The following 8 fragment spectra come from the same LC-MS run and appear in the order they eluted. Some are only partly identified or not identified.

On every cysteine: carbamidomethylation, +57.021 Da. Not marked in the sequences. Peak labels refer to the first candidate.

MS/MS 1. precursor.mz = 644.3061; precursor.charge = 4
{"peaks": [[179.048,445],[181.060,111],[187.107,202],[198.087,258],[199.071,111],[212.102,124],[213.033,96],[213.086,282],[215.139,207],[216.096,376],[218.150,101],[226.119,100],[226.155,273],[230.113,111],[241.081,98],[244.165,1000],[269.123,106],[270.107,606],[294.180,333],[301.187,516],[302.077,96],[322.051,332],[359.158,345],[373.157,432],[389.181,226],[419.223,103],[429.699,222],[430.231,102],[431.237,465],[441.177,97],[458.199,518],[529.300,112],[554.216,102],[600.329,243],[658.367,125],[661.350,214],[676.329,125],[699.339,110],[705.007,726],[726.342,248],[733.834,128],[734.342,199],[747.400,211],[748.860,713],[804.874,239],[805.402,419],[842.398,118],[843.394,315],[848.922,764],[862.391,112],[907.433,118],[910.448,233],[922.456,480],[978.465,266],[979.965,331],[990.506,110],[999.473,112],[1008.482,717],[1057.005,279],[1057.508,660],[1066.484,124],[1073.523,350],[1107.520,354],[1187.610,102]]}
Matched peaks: y_14 2+ at 848.92, y_18 3+ at 705.01, y_17 2+ at 1008.48, y_12 2+ at 748.86, y_18 2+ isotope at 1057.51, b_3-NH3 at 270.11, y_15 2+ at 922.46, y_3 at 431.24, y_13 2+ at 805.40, y_2 at 294.18, y_16 2+ at 979.97, b_16 2+ at 843.39, y_18 2+ at 1057.01, y_4 3+ at 187.11, y_5 at 658.37, b_3-H2O at 269.12
Suggested sequence: ASQSSPGDFSISVRHEDDVQHFK at M+1
Match confidence: probable, 90%
Runners-up: none found
Monoisotopic mass: 2572.1942 Da; Backbone bonds with an ion: 12 of 22; Residues the ladder does not order: A1-S5, S12-E16, F22-K23

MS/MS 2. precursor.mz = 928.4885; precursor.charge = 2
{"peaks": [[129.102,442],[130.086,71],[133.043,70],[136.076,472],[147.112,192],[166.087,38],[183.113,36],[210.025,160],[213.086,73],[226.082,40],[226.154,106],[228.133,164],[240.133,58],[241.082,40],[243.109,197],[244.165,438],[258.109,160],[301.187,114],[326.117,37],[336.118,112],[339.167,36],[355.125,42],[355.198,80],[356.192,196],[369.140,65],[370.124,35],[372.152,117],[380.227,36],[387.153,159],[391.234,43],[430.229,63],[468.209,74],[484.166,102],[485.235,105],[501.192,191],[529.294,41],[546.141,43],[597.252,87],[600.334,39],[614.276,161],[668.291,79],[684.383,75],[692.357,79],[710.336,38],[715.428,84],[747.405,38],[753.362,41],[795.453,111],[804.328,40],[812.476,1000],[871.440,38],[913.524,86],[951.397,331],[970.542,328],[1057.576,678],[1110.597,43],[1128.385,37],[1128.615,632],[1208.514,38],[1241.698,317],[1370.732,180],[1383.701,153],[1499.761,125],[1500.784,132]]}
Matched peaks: y_7 at 812.48, y_10 at 1057.58, y_11 at 1128.62, y_1-H2O at 129.10, y_2 at 244.17, y_9 at 970.54, y_12 at 1241.70, internal NQ at 243.11, b_3 at 356.19, y_1 at 147.11, internal NQEE at 501.19, y_13 at 1370.73, b_2 at 228.13, b_5 at 614.28, internal QE at 258.11, internal QEE at 387.15, internal NQE at 372.15, y_7-NH3 at 795.45, y_2-H2O at 226.15, b_4 at 485.24, b_5-NH3 at 597.25, y_8 at 913.52, y_6 at 715.43, b_4-NH3 at 468.21, y_1-NH3 at 130.09, internal QEE-H2O at 369.14, y_3 at 391.23, y_11-H2O at 1110.60, y_10 2+ at 529.29, y_16 2+ at 871.44, b_6-NH3 at 710.34, b_3-NH3 at 339.17
Suggested sequence: INQEELASGTPPARFPK at M+1
Match confidence: probable, 90%
Runners-up: none found
Monoisotopic mass: 1853.9636 Da; Backbone bonds with an ion: 14 of 16; Residues the ladder does not order: P12-R14

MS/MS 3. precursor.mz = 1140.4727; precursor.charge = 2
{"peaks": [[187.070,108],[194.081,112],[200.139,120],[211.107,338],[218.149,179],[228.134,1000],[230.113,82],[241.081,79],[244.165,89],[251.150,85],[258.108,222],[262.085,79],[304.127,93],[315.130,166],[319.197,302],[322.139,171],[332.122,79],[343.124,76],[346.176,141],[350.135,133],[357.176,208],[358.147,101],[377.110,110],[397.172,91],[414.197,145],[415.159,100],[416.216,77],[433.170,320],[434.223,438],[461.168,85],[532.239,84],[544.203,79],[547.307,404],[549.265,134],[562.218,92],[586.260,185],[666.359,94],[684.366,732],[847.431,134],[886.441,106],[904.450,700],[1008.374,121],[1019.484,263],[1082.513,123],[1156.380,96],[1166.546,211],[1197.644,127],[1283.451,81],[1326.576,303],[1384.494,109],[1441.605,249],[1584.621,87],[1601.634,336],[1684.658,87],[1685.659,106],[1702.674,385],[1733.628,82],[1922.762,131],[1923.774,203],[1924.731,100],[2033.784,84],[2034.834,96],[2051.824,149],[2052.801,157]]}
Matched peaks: b_2 at 228.13, y_6 at 684.37, y_8 at 904.45, y_4 at 434.22, y_5 at 547.31, y_14 at 1702.67, b_2-NH3 at 211.11, y_13 at 1601.63, y_11 at 1326.58, y_3 at 319.20, y_9 at 1019.48, y_12 at 1441.61, internal QE at 258.11, y_10 at 1166.55, b_3 at 357.18, y_16 isotope at 1923.77, y_2 at 218.15, internal GYT at 322.14, internal QEG at 315.13, y_17 at 2051.82, b_4 at 414.20, y_7 at 847.43, internal EGY at 350.14, y_16 at 1922.76, a_2 at 200.14, internal TCD at 377.11, internal EG at 187.07, y_14-NH3 at 1685.66, y_8-H2O at 886.44, internal GYH at 358.15, y_6-H2O at 666.36, internal GYT-H2O at 304.13, b_4-NH3 at 397.17, y_14-H2O at 1684.66, internal HL at 251.15, y_17-H2O at 2033.78, internal QE-CO at 230.11, internal EGY-H2O at 332.12, internal TC at 262.09, y_4-H2O at 416.22
Suggested sequence: VQEGYTCDCFDGYHLDTAK at M+1
Match confidence: probable, 90%
Runners-up: none found
Monoisotopic mass: 2277.9307 Da; Backbone bonds with an ion: 16 of 18; Residues the ladder does not order: V1-Q2, A18-K19

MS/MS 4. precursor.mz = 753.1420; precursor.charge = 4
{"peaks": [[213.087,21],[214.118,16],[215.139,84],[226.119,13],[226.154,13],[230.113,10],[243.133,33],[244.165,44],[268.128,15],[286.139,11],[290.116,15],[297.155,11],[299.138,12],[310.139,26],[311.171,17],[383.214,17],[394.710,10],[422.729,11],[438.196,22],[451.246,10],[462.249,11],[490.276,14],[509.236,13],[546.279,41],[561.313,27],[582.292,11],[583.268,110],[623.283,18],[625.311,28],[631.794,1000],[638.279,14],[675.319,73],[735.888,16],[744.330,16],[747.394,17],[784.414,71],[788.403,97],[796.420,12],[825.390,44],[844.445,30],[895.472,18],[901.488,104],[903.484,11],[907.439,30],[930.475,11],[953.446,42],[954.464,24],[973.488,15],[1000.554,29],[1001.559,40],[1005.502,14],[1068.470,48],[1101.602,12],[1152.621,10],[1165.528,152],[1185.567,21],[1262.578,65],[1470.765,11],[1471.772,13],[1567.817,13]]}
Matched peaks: y_7 at 901.49, y_6 at 788.40, y_5 at 675.32, y_14 2+ at 784.41, y_4 at 546.28, y_8 isotope at 1001.56, y_8 at 1000.55, y_3 at 383.21, y_13 2+ at 735.89, b_3 at 290.12, y_14 at 1567.82, y_13 isotope at 1471.77, y_9 at 1101.60, y_13 at 1470.77, y_7 2+ at 451.25
Suggested sequence: MASPVNVKEEVKEPPGTNTVILEYAHR at M+1
Match confidence: favoured, 80%
Runners-up: MASPVN(+0.98)VKEEVKEPPGTNTVILEYAHR - outside chance, 10%

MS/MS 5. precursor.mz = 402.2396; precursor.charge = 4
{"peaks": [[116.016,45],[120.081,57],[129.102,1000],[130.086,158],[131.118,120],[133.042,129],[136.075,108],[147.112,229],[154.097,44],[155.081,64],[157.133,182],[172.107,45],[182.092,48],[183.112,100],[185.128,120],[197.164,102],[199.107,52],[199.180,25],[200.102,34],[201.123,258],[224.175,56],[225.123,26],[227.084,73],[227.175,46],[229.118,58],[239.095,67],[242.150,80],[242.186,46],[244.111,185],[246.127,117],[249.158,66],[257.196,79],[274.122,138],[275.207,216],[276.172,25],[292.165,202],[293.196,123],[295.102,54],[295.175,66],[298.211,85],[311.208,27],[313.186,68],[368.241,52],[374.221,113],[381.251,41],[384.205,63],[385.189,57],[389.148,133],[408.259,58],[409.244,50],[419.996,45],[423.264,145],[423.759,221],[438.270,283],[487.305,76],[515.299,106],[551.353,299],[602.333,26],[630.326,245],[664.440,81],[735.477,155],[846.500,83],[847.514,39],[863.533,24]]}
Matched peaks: y_1-H2O at 129.10, y_4 at 551.35, y_3 at 438.27, b_5 at 630.33, y_1 at 147.11, y_7-NH3 2+ at 423.76, y_2 at 275.21, y_1-NH3 at 130.09, y_6 at 735.48, internal CLD at 389.15, C(cam) immonium at 133.04, a_3 at 374.22, Y immonium at 136.08, b_4 at 515.30, internal ALL at 298.21, y_7-NH3 at 846.50, y_5 at 664.44, y_2-H2O at 257.20, a_4 at 487.31, internal LQA at 313.19, b_3-H2O at 384.21, b_3-NH3 at 385.19, b_2-H2O at 224.18, y_6 2+ at 368.24, b_2 at 242.19, a_5 at 602.33, y_7 at 863.53
Suggested sequence: KICLDLQALLYKK
Match confidence: secure, 99%
Runners-up: none found
Monoisotopic mass: 1604.9324 Da; Precursor mass error: -1.9 ppm; Backbone bonds with an ion: 10 of 12; Residues the ladder does not order: K1-I2, C3-L4

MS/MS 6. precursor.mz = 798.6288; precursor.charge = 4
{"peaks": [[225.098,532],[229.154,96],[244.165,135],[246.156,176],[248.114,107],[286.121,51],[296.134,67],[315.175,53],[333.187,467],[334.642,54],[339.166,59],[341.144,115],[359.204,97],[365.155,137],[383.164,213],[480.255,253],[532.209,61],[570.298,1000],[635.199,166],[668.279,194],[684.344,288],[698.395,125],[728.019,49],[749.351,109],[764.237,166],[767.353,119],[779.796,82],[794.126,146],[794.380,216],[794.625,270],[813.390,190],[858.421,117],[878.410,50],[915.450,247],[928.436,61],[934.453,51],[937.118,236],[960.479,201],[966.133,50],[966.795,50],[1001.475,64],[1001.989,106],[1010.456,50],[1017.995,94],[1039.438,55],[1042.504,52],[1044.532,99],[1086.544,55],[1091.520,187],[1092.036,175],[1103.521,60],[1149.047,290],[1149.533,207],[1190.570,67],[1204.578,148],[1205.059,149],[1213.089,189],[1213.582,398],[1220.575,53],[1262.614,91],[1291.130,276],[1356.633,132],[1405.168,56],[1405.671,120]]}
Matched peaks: y_5 at 570.30, b_2 at 225.10, y_21 2+ isotope at 1213.58, y_20 2+ at 1149.05, y_23 2+ at 1291.13, precursor-NH3 4+ isotope at 794.63, y_8 at 915.45, y_25 3+ at 937.12, precursor-NH3 4+ at 794.38, b_4 at 383.16, y_17 2+ at 960.48, b_7 at 668.28, y_21 2+ at 1213.09, y_19 2+ at 1091.52, y_21-NH3 2+ at 1204.58, precursor-H2O 4+ at 794.13, b_4-H2O at 365.16, y_24 2+ at 1356.63, y_6 at 698.40, y_25 2+ isotope at 1405.67, b_8 at 767.35, y_7 at 858.42, b_8-H2O at 749.35, y_3 at 359.20, y_18 2+ at 1018.00, y_22 2+ at 1262.61, y_11 at 1190.57, b_3 at 296.13, b_18 2+ at 1001.48, y_10 at 1103.52, y_25 2+ at 1405.17, b_7 2+ at 334.64, internal PMG at 286.12, y_26 3+ at 966.13, b_16 2+ at 878.41, y_19 3+ at 728.02
Suggested sequence: HSASPMGVQDFDIVRDVFSSTGCKPNPSR
Match confidence: secure, 99%
Runners-up: none found
Monoisotopic mass: 3190.4924 Da; Precursor mass error: -2.0 ppm; Backbone bonds with an ion: 19 of 28; Residues the ladder does not order: H1-S2, I13-D16, V17-F18, S20-T21, P25-N26, P27-R29

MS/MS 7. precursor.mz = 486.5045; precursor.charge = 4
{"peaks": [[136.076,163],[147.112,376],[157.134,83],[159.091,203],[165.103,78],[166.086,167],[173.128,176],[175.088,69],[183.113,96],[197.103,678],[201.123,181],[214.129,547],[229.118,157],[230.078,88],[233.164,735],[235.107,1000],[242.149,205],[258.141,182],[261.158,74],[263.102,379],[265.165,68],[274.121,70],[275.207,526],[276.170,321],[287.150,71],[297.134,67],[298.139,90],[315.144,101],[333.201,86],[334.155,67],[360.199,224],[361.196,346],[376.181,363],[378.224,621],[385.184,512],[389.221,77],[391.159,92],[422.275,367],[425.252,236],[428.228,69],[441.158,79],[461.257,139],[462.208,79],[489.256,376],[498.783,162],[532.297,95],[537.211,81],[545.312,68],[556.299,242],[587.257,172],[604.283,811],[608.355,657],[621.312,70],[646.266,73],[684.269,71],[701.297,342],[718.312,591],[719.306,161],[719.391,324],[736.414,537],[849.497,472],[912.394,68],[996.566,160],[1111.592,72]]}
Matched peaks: internal DF-CO at 235.11, b_5 at 604.28, internal FI-CO at 233.16, b_2-NH3 at 197.10, y_4 at 608.36, b_2 at 214.13, y_5 at 736.41, y_2 at 275.21, y_6 at 849.50, internal DF at 263.10, y_1 at 147.11, b_4 at 489.26, y_3 at 422.28, b_3 at 361.20, b_6-NH3 at 701.30, y_5-NH3 at 719.39, internal FK at 276.17, y_8 2+ at 556.30, y_6 2+ at 425.25, y_5-NH3 2+ at 360.20, internal IQ at 242.15, W immonium at 159.09, internal LD-CO at 201.12, b_5-NH3 at 587.26, y_7 2+ at 498.78, y_7 at 996.57, internal LD at 229.12, a_4 at 461.26, internal QW at 315.14, internal FQD at 391.16, internal DN at 230.08, a_3 at 333.20, internal FI at 261.16, y_8 at 1111.59, internal QW-CO at 287.15, internal IQW at 428.23, internal WF at 334.16
Suggested sequence: GRFQDNLDFIQWFKK at M+1
Match confidence: probable, 90%
Runners-up: none found
Monoisotopic mass: 1940.9897 Da; Backbone bonds with an ion: 12 of 14; Residues the ladder does not order: G1-R2, N6-L7

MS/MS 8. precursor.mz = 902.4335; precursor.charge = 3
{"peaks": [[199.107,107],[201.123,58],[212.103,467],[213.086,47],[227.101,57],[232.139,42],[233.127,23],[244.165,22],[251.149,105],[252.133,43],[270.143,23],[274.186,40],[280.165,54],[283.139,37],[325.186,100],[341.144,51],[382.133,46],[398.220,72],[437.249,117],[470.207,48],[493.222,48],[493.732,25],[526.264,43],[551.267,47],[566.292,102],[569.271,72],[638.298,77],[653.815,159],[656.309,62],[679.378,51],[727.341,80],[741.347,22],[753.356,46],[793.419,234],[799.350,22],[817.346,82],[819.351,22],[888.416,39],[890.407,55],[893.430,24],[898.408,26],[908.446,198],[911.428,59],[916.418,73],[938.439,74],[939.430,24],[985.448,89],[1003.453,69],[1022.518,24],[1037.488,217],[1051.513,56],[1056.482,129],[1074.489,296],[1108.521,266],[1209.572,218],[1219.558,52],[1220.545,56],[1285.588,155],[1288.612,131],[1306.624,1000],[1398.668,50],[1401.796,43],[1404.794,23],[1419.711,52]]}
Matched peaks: y_11 at 1306.62, internal PN at 212.10, b_11 at 1074.49, y_9 at 1108.52, y_6 at 793.42, y_10 at 1209.57, y_8 at 1037.49, y_7 at 908.45, y_11 2+ at 653.82, b_13 at 1285.59, y_11-H2O at 1288.61, b_11-H2O at 1056.48, y_3 at 437.25, internal PT at 199.11, y_4 at 566.29, internal PNL at 325.19, b_10-H2O at 985.45, b_8 at 817.35, b_9 at 916.42, internal PPMGSV at 569.27, b_10 at 1003.45, y_12 at 1419.71, y_5 at 679.38, b_14 at 1398.67, internal PPMGS at 470.21, internal PTA-H2O at 252.13, y_2 at 274.19, internal APN at 283.14, b_9-H2O at 898.41, a_2 at 233.13, internal PTA at 270.14
Suggested sequence: YPSPPMGSVSAPNLPTAEDNLEYVR at M+1
Match confidence: probable, 90%
Runners-up: none found
Monoisotopic mass: 2703.2850 Da; Backbone bonds with an ion: 15 of 24; Residues the ladder does not order: Y1-S8, P12-N13, V24-R25

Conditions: The sample is from Homo sapiens. Protease used: trypsin. Fragmentation by HCD.